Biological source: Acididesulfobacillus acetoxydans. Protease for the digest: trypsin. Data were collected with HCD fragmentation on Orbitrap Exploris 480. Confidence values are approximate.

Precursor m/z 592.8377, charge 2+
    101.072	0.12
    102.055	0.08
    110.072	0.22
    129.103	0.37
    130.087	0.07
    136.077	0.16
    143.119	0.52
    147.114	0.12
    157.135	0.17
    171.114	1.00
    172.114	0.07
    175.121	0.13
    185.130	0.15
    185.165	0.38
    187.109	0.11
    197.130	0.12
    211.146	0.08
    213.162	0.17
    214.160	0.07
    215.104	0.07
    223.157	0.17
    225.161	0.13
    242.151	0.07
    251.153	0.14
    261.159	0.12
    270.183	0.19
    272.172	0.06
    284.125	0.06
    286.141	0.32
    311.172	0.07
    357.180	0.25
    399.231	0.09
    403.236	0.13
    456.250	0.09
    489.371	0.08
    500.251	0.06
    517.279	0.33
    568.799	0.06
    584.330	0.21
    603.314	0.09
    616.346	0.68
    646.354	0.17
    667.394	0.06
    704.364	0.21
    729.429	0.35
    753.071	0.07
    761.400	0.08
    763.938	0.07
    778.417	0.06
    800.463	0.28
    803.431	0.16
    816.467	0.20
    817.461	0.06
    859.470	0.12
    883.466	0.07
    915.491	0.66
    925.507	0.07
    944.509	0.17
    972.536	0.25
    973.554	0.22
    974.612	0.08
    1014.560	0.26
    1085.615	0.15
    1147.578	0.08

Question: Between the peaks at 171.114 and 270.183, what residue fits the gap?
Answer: The gap equals 99.069 and corresponds to valine (V), which has a residue mass of 99.068.

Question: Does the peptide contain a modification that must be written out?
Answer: Modifications to report: none.

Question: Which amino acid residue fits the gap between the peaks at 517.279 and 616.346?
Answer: The peaks are 99.067 apart, matching valine (V) with residue mass 99.068.

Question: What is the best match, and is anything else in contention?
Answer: VAVDAIVNAANK - 0.99

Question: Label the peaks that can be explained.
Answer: {"y1-H2O": 129.103, "y1-NH3": 130.087, "a2": 143.119, "y1": 147.114, "int(AI-CO)": 157.135, "b2": 171.114, "int(AI)": 185.130, "int(IV-CO)": 185.165, "int(VD-CO)": 187.109, "int(IV)": 213.162, "int(VD)": 215.104, "y2": 261.159, "b3": 270.183, "int(AVD)": 286.141, "int(AVDA)": 357.180, "y4": 403.236, "b5": 456.250, "y5-NH3": 500.251, "y5": 517.279, "precursor-NH3(2+)": 584.330, "y6": 616.346, "y7": 729.429, "y8": 800.463, "y9": 915.491, "y10": 1014.560, "y11": 1085.615}

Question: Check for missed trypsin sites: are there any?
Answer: Count: 0.

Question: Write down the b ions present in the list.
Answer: b2, b3 and b5.

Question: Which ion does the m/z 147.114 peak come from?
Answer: m/z 147.114 corresponds to y1, i.e. the last residue (K), charge 1+.

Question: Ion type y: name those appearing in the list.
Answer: y1, y2, y4, y5, y6, y7, y8, y9, y10 and y11.